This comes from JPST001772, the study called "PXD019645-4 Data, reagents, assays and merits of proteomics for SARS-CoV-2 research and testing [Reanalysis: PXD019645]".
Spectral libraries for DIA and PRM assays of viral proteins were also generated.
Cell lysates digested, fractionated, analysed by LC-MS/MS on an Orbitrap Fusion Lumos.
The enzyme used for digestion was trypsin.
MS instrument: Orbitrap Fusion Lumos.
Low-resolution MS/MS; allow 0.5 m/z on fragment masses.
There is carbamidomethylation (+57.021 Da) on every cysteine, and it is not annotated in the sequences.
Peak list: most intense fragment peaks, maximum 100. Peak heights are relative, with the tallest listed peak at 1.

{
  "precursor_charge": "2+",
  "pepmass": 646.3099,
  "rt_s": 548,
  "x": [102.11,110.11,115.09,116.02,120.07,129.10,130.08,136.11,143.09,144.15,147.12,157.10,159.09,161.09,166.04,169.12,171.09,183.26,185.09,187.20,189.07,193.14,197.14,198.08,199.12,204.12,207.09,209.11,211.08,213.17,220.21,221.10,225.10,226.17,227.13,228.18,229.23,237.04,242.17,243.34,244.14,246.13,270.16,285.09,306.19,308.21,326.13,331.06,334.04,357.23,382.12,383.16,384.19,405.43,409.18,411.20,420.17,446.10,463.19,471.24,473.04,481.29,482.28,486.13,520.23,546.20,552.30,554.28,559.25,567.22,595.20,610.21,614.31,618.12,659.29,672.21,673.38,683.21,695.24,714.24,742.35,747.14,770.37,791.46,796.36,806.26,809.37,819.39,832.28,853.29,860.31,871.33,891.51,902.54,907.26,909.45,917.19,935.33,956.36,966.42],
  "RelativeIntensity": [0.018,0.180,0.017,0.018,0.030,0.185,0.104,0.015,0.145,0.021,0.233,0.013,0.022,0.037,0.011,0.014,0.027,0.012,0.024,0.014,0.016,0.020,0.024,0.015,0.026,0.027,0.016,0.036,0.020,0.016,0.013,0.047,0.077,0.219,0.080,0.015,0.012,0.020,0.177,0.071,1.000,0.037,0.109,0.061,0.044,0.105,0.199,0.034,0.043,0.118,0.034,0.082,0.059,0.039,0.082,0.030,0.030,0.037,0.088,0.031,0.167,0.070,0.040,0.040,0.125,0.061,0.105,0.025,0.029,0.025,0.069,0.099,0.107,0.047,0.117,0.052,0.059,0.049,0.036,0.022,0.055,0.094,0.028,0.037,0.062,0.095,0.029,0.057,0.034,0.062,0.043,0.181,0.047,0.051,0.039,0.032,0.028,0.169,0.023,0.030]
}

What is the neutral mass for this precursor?
Neutral mass: 1290.605 Da; formula: (m/z − 1.00728) × 2.

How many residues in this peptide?
A total of 10 residues.

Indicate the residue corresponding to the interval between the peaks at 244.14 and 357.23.
A gap of 113.09 fits leucine or isoleucine (L/I), residue mass 113.08.

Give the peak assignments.
y1 +K = 147.12; y2 +P = 244.14; y3 +I = 357.23; y6 +WFE = 819.39; y7 +M(+15.99) = 966.42; y8++ +H = 552.30; b2 +TS = 189.07; b3 +H = 326.13; b4 +M(+15.99) = 473.04; b5 +W = 659.29; b6 +F = 806.26; b7 +E = 935.33; y1-H2O = 129.10; y2-H2O = 226.17; b2-H2O = 171.09; a2 = 161.09; b3-H2O or y5-H2O++ = 308.21; imm H = 110.11; imm F = 120.07; imm W = 159.09

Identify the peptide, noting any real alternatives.
TSHM(+15.99)WFEIPK, high

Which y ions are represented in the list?
y1, y2, y3, y6, y7 and y8.

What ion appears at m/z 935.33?
m/z 935.33, ion b7, the first 7 residues (TSHMWFE), charge 1+.

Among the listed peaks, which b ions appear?
b2, b3, b4, b5, b6 and b7.